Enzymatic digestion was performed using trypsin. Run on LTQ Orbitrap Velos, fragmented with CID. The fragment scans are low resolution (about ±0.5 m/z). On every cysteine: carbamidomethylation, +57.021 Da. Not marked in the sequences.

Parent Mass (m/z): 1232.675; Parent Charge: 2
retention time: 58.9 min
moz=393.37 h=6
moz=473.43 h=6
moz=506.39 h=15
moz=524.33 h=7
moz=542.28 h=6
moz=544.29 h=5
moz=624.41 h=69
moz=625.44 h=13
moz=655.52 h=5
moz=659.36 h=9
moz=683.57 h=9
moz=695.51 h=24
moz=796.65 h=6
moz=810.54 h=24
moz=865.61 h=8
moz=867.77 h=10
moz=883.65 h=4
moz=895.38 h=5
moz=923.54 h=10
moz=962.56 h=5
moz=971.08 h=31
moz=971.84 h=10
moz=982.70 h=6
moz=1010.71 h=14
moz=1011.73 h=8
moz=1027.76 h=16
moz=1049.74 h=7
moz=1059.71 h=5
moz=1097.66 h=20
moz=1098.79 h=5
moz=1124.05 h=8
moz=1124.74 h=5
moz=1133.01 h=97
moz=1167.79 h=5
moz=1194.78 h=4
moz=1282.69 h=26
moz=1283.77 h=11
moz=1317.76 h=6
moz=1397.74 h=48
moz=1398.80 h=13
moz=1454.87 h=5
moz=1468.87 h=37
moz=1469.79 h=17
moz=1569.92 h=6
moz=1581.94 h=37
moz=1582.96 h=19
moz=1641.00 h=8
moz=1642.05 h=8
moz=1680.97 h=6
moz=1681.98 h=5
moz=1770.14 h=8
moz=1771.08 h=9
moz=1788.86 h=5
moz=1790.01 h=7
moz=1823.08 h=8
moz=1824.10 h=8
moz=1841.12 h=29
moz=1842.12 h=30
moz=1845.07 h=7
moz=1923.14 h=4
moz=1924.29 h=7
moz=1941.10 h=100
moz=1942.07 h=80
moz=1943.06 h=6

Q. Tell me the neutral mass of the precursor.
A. 2463.335 Da, found by subtracting 1.00728 from the m/z and multiplying the difference by 2.

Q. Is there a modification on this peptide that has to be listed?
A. Yes, this peptide has a heavy SILAC label on K23.

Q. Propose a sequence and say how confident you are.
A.
1. SIPIIPYVLADANSSIDAPFNIK(+6.02)	secure

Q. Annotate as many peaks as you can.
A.
  624.41 y5
  695.51 y6
  810.54 y7
  923.54 y8
  1010.71 y9
  1097.66 y10
  1282.69 y12
  1397.74 y13
  1468.87 y14
  1581.94 y15
  1680.97 y16
  1941.10 y18
  971.08 y18++
  1027.76 y19++
  1133.01 y21++
  524.33 b5
  883.65 b8
  1454.87 b14
  1770.14 b17
  1841.12 b18
  1194.78 y11-NH3
  1923.14 y18-H2O
  393.37 b4-H2O
  506.39 b5-H2O
  865.61 b8-H2O
  1049.74 b10-H2O
  1823.08 b18-H2O
  625.44 y5 isotope
  1011.73 y9 isotope
  1098.79 y10 isotope
  1283.77 y12 isotope
  1398.80 y13 isotope
  1469.79 y14 isotope
  1582.96 y15 isotope
  1681.98 y16 isotope
  1771.08 b17 isotope
  1824.10 b18-H2O isotope
  1842.12 b18 isotope
  1942.07 y18 isotope

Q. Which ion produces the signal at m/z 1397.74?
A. m/z 1397.74 is due to y13, that is, the last 13 residues (DANSSIDAPFNIK), charge 1+.

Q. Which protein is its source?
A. Nicotinamide/nicotinic acid mononucleotide adenylyltransferase 1 (NMA1, Q06178), residues 31 to 53.

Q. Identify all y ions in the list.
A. y5, y6, y7, y8, y9, y10, y12, y13, y14, y15, y16, y18, y19 and y21.

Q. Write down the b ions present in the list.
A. b5, b8, b14, b17 and b18.